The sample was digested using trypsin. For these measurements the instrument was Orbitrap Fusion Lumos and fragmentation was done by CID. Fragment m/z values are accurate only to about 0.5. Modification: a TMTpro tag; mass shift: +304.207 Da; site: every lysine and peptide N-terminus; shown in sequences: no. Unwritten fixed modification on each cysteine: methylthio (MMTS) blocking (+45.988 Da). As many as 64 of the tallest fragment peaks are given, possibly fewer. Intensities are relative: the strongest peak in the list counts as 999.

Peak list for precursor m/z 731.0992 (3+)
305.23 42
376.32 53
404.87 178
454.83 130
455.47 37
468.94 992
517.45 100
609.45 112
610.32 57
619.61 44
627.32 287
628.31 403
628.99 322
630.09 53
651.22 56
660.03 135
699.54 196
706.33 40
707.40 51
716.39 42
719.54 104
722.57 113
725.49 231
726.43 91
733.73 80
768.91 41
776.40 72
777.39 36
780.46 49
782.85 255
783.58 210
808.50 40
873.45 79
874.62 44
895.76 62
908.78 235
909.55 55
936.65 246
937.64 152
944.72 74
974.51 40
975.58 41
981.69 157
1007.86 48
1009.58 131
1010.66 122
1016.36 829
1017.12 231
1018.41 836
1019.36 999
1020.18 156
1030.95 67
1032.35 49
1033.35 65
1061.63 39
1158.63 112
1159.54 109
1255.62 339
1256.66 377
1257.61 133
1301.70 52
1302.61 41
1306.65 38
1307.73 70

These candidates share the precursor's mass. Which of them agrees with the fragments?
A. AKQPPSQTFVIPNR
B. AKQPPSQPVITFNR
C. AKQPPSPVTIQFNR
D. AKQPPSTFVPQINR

D, which is AKQPPSTFVPQINR.

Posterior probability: 99%
Fragment ions: 376.32: b1, 404.87: b2²⁺, 468.94: b3²⁺, 517.45: b4²⁺, 609.45: b6²⁺ or y5-H2O, 627.32: y5, 628.31: y11²⁺, 660.03: b7²⁺, 733.73: b8²⁺, 780.46: a2, 782.85: b9²⁺, 808.50: b2, 873.45: y7, 874.62: y7 M+1, 895.76: b11²⁺, 908.78: y13²⁺, 936.65: b3, 937.64: b3 M+1, 974.51: y8, 1009.58: b13²⁺, 1061.63: y9, 1158.63: y10, 1255.62: y11, 1301.70: b7-NH3, 1302.61: b7-NH3 M+1